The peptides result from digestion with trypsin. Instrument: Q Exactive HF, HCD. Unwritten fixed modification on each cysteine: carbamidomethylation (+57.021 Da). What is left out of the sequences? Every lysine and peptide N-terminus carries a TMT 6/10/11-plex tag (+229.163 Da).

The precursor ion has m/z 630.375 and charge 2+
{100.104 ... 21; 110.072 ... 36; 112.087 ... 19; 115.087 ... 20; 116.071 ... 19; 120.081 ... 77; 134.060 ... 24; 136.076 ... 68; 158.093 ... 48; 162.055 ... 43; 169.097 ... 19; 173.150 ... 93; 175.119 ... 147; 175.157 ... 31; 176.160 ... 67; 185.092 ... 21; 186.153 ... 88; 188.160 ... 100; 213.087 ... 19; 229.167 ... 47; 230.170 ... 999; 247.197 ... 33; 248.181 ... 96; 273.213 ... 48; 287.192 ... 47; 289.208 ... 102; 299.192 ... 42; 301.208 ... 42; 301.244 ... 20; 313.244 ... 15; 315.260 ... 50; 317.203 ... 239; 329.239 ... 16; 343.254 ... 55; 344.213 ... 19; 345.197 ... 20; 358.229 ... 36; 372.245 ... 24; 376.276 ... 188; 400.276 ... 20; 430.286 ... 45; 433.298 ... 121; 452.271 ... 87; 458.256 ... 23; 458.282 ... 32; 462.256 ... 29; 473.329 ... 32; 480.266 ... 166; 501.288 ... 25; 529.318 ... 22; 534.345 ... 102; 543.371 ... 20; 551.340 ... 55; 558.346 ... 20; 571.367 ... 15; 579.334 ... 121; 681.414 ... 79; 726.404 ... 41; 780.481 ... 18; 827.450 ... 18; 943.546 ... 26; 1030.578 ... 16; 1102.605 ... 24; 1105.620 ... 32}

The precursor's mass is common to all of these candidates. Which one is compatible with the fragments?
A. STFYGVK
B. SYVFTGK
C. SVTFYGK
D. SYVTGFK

B.

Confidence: confident, 99%
Fragment assignments:
* 120.081 = F immonium
* 136.076 = Y immonium
* 230.170 = tag ion
* 289.208 = a(1)
* 317.203 = b(1)
* 376.276 = y(1)
* 433.298 = y(2)
* 452.271 = a(2)
* 462.256 = b(2)-H2O
* 480.266 = b(2)
* 534.345 = y(3)
* 551.340 = a(3)
* 579.334 = b(3)
* 681.414 = y(4)
* 726.404 = b(4)
* 780.481 = y(5)
* 827.450 = b(5)
* 943.546 = y(6)